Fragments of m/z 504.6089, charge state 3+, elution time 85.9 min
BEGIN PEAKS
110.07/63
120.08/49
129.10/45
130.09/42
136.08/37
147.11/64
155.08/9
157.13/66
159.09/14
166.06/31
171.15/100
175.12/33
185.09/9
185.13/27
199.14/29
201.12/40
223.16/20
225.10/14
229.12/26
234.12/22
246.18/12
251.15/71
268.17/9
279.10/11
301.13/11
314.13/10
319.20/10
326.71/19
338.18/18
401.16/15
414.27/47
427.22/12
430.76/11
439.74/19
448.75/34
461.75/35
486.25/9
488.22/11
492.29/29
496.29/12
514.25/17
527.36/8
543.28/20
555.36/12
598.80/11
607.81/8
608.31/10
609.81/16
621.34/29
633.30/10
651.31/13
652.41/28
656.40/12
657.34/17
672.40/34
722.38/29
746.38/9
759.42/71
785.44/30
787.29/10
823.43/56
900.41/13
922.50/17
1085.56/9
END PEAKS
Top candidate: VVVEYHEELPGLK (prob. 0.99)
Formula: C70H110N16O21
Calculated mass: 1510.8031 Da
Precursor error: +1.1 ppm
Share of listed intensity explained: 37%
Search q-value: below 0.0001
Protein: Nuclear cap-binding protein subunit 3 (Ncbp3, Q8BZR9)
Protein positions: 364-376
Taxon: Mus musculus
Order not fixed by the main ion series: P10-L12
Marked peaks: 110.07 [immonium H]; 129.10 [y1-18]; 130.09 [y1-17]; 136.08 [immonium Y]; 147.11 [y1]; 171.15 [a2]; 199.14 [b2]; 268.17 [internal LPG]; 414.27 [y4]; 461.75 [y8(2+)]; 527.36 [y5]; 543.28 [y9(2+)]; 598.80 [y10-18(2+)]; 607.81 [y10(2+)]; 608.31 [y10(2+) M+1]; 656.40 [y6]; 657.34 [y11(2+)]; 785.44 [y7]; 922.50 [y8]; 1085.56 [y9]

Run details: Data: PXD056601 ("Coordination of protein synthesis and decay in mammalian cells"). Biological source: Mus musculus. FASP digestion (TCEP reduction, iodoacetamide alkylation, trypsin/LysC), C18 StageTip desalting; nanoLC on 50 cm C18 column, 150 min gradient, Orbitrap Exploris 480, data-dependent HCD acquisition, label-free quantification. Proteins were cut into peptides with trypsin. The spectra come from Orbitrap Exploris 480, and fragmentation was by HCD.